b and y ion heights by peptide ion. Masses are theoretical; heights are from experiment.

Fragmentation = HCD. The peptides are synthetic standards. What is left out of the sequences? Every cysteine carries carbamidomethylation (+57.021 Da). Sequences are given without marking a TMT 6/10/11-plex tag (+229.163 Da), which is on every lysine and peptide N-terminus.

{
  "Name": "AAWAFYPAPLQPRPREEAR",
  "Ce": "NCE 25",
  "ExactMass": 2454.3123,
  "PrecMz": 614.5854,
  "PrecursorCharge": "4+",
  "data": [[246.156, 3, "y2"], [450.253, 4, "y11+++"], [506.283, 39, "y13+++"], [558.324, 3, "b3"], [560.637, 12, "y14+++"], [609.660, 3, "y15+++"], [629.361, 25, "b4"], [674.876, 16, "y11++"], [710.394, 6, "y12++"], [737.395, 3, "b17+++"], [758.921, 100, "y13++"], [776.429, 48, "b5"], [840.452, 11, "y14++"], [913.987, 3, "y15++"], [939.493, 15, "b6"]]
}

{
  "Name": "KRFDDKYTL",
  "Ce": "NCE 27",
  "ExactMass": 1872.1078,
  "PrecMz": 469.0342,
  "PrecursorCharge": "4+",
  "data": [[132.102, 21, "y1"], [233.150, 28, "y2"], [248.515, 4, "b2+++"], [335.880, 100, "b4+++"], [374.222, 61, "b5+++"], [493.308, 12, "b6+++"], [547.662, 53, "b7+++"], [581.345, 38, "b8+++"], [753.471, 16, "y4"], [868.498, 15, "y5"]]
}

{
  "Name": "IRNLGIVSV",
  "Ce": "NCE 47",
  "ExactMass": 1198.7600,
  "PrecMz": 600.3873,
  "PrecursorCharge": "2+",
  "data": [[118.086, 20, "y1"], [205.118, 49, "y2"], [343.254, 15, "b1"], [363.745, 10, "b4++"], [392.256, 100, "b5++"], [448.798, 23, "b6++"], [498.332, 5, "b7++"], [499.355, 7, "b2"], [541.848, 2, "b8++"], [613.398, 5, "b3"], [726.482, 3, "b4"], [783.504, 35, "b5"], [857.520, 1, "y8"], [896.588, 9, "b6"]]
}